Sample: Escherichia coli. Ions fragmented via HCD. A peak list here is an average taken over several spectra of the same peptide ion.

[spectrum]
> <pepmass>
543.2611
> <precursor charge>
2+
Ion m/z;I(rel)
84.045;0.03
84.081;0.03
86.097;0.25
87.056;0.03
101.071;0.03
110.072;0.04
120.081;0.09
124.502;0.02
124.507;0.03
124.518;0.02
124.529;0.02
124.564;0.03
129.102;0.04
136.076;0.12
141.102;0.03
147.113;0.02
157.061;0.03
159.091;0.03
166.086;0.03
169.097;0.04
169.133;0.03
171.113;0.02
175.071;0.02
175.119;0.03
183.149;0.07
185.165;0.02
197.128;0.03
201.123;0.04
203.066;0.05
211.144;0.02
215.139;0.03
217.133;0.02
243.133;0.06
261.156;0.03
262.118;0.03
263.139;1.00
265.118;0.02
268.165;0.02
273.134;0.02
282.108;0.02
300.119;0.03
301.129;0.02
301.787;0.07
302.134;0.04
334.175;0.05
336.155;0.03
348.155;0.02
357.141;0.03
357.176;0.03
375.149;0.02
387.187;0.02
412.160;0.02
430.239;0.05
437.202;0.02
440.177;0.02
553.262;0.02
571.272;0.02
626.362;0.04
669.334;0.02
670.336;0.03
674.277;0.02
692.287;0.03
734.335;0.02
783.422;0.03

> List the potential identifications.
#1 IGTDTTYAPF, probability 99%

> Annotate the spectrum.
y1 +F 166.086
y2 +P 263.139
y3 +A 334.175
b2 +IG 171.113
b4 +TD 387.187
b6-H2O 571.272
b7-H2O 734.335
internal AP-CO 141.102
internal AP 169.097
internal TY 265.118
internal TYA 336.155
internal GTDT 375.149
internal TTYA 437.202
Imm-L/I 86.097
Imm-F 120.081
Imm-Y 136.076